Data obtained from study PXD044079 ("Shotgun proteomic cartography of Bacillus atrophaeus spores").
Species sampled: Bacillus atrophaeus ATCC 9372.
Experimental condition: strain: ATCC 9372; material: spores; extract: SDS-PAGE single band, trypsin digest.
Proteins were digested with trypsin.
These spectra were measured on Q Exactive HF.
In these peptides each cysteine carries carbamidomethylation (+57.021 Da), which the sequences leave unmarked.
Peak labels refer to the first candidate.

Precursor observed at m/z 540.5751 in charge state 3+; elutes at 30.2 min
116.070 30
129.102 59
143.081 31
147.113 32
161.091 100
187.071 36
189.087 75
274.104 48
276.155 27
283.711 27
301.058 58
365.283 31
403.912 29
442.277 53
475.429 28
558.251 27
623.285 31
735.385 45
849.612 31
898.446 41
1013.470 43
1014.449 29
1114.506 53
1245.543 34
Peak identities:
y1	147.113
y2	276.155
y6	735.385
y7	898.446
y8	1013.470
y9	1114.506
y10	1245.543
y10++	623.285
b2	189.087
y1-H2O	129.102
a2	161.091
GE internal	187.071
SGE internal	274.104
Top hit: TSGEMTDYTTKEEK
Certainty: 0.99
Chemical formula: C66H106N16O29S | Calculated monoisotopic mass: 1618.7032 Da | Precursor mass error: +0.1 ppm | Explained intensity: 62% | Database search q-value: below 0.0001 | Protein match: Stress response protein (BATR1942_11935, A0ABM5LZG3) | Residues: 138-151 | Species: Bacillus atrophaeus | Measured neutral mass: 1618.703 Da | Residues whose order the peaks leave open: T1-S2, G3-E4, T9-E12